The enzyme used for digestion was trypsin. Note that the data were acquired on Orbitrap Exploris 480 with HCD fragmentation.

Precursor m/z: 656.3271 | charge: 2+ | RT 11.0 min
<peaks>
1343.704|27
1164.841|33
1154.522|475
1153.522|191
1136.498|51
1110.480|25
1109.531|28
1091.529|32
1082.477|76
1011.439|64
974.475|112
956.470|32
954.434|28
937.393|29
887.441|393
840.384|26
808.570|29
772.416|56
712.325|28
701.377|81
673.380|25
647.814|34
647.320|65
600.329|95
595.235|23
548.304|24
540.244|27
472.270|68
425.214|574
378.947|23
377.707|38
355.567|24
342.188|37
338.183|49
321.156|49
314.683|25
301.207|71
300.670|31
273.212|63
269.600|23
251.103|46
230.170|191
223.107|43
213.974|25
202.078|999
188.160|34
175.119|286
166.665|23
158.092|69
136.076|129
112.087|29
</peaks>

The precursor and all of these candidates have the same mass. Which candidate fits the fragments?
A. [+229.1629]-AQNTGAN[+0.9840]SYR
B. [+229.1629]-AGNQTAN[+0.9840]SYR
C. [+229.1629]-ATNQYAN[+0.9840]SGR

Which one? B, [+229.1629]-AGNQTAN[+0.9840]SYR.

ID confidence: 99%
What each peak is:
175.119 y1
338.183 y2
425.214 y3
540.244 y4
712.325 y6
840.384 y7
954.434 y8
1011.439 y9
301.207 b1
472.270 b3
600.329 b4
701.377 b5
772.416 b6
887.441 b7
974.475 b8
158.092 y1-NH3
321.156 y2-NH3
937.393 y8-NH3
956.470 b8-H2O
273.212 a1
673.380 a5
647.320 precursor-H2O²⁺
647.814 precursor-NH3²⁺
223.107 int SY-CO
251.103 int SY
112.087 imm(R-NH3)
136.076 imm(Y)
230.170 cleaved tag